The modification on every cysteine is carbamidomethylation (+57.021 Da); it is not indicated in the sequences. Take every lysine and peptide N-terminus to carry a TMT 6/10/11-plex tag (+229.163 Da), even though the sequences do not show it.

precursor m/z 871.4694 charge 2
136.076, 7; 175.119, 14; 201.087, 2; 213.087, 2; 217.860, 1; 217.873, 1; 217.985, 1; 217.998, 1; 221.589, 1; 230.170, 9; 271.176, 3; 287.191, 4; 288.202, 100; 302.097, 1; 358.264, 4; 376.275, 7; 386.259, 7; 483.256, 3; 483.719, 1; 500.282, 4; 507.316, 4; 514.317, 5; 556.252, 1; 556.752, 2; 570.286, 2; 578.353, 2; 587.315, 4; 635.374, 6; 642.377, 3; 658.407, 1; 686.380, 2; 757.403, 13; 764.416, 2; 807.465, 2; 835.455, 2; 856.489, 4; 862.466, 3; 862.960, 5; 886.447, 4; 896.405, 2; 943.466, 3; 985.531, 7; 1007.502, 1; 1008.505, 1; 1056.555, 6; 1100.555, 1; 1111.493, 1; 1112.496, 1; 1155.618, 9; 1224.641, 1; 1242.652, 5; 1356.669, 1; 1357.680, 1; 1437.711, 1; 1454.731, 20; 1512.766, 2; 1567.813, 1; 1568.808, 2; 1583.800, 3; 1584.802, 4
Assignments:
- 175.12: y1+
- 288.20: y2+
- 500.28: y4+
- 587.32: y5+
- 686.38: y6+
- 856.49: y8+
- 985.53: y9+
- 1100.56: y10+
- 1356.67: y12+
- 287.19: b1+
- 386.26: b2+
- 514.32: b3+
- 642.38: b4+
- 757.40: b5+
- 886.45: b6+
- 943.47: b7+
- 1056.56: b8+
- 1155.62: b9+
- 1242.65: b10+
- 1454.73: b12+
- 1567.81: b13+
- 271.18: y2-NH3+
- 483.26: y4-NH3+
- 570.29: y5-NH3+
- 1224.64: b10-H2O+
- 1437.71: b12-NH3+
- 358.26: a2+
- 862.47: prec-H2O++
- 862.96: prec-NH3++
- 213.09: internal PD
- 302.10: internal DEG
- 230.17: whole tag
- 1357.68: y12+ iso1
- 1568.81: b13+ iso1
Best match: GVQQDEGLVSPDIR - 99%
Modified residues: only the fixed ones
Calculated monoisotopic mass: 1740.9209 Da
Mass error: +1.9 ppm
Cleavages seen: 12 of 13
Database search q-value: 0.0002
Precursor neutral mass: 1740.924 Da

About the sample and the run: Sample source (organism): Oceanidesulfovibrio marinus. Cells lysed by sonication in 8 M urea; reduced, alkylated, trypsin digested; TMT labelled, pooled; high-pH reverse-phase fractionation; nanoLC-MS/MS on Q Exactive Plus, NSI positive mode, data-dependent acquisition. Conditions of this sample: run type: fraction series; strain: CS1; material: cells. Cleavage enzyme: trypsin. The spectra come from Q Exactive Plus, and fragmentation was by HCD.